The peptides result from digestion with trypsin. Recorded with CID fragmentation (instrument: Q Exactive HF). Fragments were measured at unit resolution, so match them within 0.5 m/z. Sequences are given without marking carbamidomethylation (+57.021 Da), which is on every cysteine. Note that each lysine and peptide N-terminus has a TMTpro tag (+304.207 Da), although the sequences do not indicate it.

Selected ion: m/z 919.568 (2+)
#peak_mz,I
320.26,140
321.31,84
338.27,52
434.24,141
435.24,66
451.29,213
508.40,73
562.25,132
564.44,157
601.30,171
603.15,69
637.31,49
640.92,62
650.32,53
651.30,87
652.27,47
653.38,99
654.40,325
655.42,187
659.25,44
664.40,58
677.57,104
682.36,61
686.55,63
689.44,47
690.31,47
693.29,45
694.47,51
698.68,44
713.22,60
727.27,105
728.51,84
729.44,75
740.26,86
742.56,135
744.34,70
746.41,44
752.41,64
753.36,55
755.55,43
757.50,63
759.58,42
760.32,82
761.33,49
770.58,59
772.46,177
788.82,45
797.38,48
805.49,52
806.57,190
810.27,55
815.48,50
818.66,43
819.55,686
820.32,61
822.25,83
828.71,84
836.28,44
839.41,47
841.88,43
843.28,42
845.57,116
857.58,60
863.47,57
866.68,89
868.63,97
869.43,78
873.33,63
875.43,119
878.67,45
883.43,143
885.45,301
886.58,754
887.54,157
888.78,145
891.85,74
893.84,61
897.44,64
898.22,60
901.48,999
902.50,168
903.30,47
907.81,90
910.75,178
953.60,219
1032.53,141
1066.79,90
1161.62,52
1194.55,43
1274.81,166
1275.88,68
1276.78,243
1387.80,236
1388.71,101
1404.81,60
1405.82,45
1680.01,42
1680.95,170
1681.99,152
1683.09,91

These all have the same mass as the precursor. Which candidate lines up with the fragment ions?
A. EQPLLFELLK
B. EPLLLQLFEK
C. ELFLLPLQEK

Best fit: A

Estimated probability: 99%
What each peak is: 885.45: b5 | 1276.78: y8 | 1387.80: b9 | 953.60: y5 | 451.29: y1 | 806.57: y4 | 910.75: precursor-H2O++ | 772.46: b4 | 1274.81: b8 | 564.44: y2 | 1032.53: b6 | 434.24: b1 | 562.25: b2 | 677.57: y3 | 1388.71: b9 M+1 | 1066.79: y6 | 744.34: a4 | 1275.88: b8 M+1 | 1404.81: y9 | 857.58: a5 | 1161.62: b7 | 1405.82: y9 M+1 | 659.25: b3 | 755.55: b4-NH3